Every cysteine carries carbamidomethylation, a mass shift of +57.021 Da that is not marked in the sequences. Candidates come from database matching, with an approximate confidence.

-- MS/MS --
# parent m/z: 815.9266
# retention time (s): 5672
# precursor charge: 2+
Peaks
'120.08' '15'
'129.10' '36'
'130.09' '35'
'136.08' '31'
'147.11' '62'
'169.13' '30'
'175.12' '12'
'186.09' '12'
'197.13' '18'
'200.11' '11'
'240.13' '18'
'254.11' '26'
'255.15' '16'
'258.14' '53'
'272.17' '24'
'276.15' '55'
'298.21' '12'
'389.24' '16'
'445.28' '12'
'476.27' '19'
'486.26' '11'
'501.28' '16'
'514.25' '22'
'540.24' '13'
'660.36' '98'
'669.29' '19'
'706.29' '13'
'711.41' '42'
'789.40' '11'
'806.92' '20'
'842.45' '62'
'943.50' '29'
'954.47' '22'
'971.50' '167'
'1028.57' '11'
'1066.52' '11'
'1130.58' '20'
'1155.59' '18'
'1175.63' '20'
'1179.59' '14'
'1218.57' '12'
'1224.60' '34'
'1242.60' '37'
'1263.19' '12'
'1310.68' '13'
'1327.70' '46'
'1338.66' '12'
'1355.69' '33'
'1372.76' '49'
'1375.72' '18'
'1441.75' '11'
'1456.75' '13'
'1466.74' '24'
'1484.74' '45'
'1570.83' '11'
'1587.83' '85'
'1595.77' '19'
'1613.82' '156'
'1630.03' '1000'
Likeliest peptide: (carb)-RITSPLMEPSSIEK
Chance of being right: 0.75
Fragment ions: y1-H2O at 129.10, y1-NH3 at 130.09, y1 at 147.11, b1 at 200.11, y2-H2O at 258.14, y2 at 276.15, y3 at 389.24, y4 at 476.27, b8++ at 486.26, b4 at 501.28, internal PSSIE at 514.25, y6 at 660.36, b6 at 711.41, y7 at 789.40, precursor-H2O++ at 806.92, b7 at 842.45, a8 at 943.50, b8-NH3 at 954.47, b8 at 971.50, y10 at 1130.58, b10 at 1155.59, b11-H2O at 1224.60, b11 at 1242.60, a12 at 1327.70, b12-NH3 at 1338.66, b12 at 1355.69, a13 at 1456.75, b13-H2O at 1466.74, b13 at 1484.74

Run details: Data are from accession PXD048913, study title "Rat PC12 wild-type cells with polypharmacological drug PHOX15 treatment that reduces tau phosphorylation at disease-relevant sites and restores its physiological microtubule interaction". The biological material was derived from Rattus norvegicus. NGF-differentiated PC12 cells were lysed in 8 M urea, reduced, alkylated and digested with trypsin/Lys-C; phosphopeptides were enriched with TiO2. Nano-LC on a PepMap C18 column, 180 min gradient, Q Exactive, label-free quantification. Proteolytic enzyme: trypsin. Acquisition was done on Q Exactive.